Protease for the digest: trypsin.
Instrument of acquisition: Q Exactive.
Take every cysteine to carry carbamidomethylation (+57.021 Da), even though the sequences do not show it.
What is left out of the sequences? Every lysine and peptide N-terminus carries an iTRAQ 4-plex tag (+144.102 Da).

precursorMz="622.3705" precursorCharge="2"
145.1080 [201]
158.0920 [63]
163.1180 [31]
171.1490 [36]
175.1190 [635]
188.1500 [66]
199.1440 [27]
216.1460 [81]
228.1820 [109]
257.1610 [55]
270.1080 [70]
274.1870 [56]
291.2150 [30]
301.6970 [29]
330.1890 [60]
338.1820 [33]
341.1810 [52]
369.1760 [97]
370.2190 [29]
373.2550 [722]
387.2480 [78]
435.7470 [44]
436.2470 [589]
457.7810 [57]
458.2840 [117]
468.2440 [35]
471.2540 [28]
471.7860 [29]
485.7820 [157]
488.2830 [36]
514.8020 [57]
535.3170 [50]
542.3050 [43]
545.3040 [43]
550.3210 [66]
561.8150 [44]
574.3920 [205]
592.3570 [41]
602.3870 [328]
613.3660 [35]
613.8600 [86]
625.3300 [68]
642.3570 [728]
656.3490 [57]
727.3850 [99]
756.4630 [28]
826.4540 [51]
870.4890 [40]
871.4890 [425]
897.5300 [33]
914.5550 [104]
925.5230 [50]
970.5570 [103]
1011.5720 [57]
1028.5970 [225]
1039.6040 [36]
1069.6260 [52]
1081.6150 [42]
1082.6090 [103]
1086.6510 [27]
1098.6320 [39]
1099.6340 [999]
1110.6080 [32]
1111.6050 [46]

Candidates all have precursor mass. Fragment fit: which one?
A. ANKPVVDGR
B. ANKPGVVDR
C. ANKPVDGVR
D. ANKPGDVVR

D, ANKPGDVVR. Ion types: b and y; matched: 12 for A, 14 for B, 15 for C and 20 for D.

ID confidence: high
Matched peaks: tag ion (145.1080), y1-NH3 (158.0920), int(VV-CO) (171.1490), y1 (175.1190), a1 (188.1500), int(VV) (199.1440), b1 (216.1460), y2-NH3 (257.1610), int(PGD) (270.1080), y2 (274.1870), b2 (330.1890), int(PGDV) (369.1760), b5-NH3++ (370.2190), y3 (373.2550), int(NK) (387.2480), b6++ (436.2470), y7++ (457.7810), int(PGDVV) (468.2440), y4-NH3 (471.2540), b7++ (485.7820), y4 (488.2830), y8++ (514.8020), b8++ (535.3170), int(KPGD) (542.3050), y5 (545.3040), a3 (574.3920), b3 (602.3870), p-H2O++ (613.3660), p-NH3++ (613.8600), y6-NH3 (625.3300), y6 (642.3570), b5 (756.4630), b6 (871.4890), y7-NH3 (897.5300), y7 (914.5550), b7 (970.5570), y8-NH3 (1011.5720), y8 (1028.5970), b8 (1069.6260)